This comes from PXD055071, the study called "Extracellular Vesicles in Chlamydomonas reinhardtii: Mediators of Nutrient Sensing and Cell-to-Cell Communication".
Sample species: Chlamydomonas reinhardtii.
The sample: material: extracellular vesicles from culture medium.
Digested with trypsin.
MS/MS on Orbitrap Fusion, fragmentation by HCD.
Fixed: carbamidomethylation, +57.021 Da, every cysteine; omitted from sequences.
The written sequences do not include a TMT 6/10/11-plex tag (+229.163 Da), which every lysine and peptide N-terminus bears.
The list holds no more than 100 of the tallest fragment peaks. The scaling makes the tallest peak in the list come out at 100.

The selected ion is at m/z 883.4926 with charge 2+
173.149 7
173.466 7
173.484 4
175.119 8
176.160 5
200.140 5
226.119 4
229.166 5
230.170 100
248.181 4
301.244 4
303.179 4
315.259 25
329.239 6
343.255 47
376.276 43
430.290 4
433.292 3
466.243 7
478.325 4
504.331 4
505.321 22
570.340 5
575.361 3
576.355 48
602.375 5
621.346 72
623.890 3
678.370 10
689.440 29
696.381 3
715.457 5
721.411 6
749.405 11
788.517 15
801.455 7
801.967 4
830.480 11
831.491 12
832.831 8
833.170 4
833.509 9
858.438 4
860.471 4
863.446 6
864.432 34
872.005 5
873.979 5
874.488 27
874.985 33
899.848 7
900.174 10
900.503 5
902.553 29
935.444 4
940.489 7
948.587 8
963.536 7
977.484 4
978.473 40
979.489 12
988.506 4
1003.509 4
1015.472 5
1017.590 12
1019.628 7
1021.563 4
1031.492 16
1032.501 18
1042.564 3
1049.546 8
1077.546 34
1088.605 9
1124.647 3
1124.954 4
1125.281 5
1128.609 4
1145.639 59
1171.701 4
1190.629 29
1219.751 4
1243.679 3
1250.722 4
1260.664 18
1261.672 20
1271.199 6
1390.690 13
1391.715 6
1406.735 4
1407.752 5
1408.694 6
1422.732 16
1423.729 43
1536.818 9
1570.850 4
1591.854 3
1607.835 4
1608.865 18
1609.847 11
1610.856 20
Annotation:
376.276,y1 +K
505.321,y2 +E
576.355,y3 +A
689.440,y4 +I
788.517,y5 +V
902.553,y6 +N
1017.590,y7 +N(+0.98)
1088.605,y8 +A
1145.639,y9 +G
1260.664,y10 +D
1423.729,y11 +Y
343.255,b1 +L
621.346,b3 +YD
678.370,b4 +G
749.405,b5 +A
864.432,b6 +N(+0.98)
978.473,b7 +N
1077.546,b8 +V
1190.629,b9 +I
1261.672,b10 +A
1128.609,y9-17
315.259,a1
478.325,a2
721.411,a5
1049.546,a8
874.488,prec-18^2
874.985,prec-17^2
230.170,tag ion
Match: LYDGAN(+0.98)NVIAEK (95%)
Modified residues: deamidation on N6
Molecular formula: C73[13C]8H130N16[15N]2O25
Calculated monoisotopic mass: 1764.9664 Da
Share of listed intensity explained: 64%
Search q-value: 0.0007
Observed mass: 1764.971 Da
Order taken from the database: none